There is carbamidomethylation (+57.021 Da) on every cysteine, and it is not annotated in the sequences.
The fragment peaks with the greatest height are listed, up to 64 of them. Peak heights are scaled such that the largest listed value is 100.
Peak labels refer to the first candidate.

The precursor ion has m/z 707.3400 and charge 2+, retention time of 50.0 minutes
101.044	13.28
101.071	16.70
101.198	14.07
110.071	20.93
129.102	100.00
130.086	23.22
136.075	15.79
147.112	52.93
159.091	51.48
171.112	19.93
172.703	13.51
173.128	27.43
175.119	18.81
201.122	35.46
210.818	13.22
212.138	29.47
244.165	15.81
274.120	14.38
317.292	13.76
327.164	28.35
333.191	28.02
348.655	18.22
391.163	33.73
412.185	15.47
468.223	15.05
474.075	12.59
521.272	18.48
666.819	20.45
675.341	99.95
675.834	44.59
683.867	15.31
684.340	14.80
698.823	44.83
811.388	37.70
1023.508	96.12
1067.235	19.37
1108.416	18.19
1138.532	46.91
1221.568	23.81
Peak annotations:
- y1 +K, 147.112
- y2 +W, 333.191
- y4 +ST, 521.272
- y5 +Y, 684.340
- y8 +PEI, 1023.508
- y9 +D, 1138.532
- b3 +KM(ox)D, 391.163
- y1-H2O, 129.102
- y1-NH3, 130.086
- y10-CH4SO, 1221.568
- b2-CH4SO, 212.138
- b3-CH4SO, 327.164
- p-CH4SO²⁺, 675.341
- p-NH3²⁺, 698.823
- Imm-Y, 136.075
- Imm-W, 159.091
Likeliest peptide: KM(ox)DPEIYSTWK
Confidence in the match: 99%
Molecular formula: C64H96N14O20S
Calculated monoisotopic mass: 1412.6646 Da
Bond coverage: 6 of 10
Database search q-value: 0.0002
Taxon: Marchantia polymorpha
Observed mass: 1412.665 Da
Residues the ladder does not order: K1-M2, P4-I6, S8-T9

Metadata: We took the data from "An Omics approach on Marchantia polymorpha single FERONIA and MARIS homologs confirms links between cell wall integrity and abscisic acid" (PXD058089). The sample under study is from Marchantia polymorpha. Sample details: run type: fraction series; material: thallus with rhizoids; pooled conditions: Tak-1, Tak-2, Mpfer-1, Mpmri-1; extract: strong cation exchange fractionation; fraction: SCX fraction 8. Protein digestion was performed with trypsin. Instrument used: Q Exactive Plus. Fragmentation used: HCD.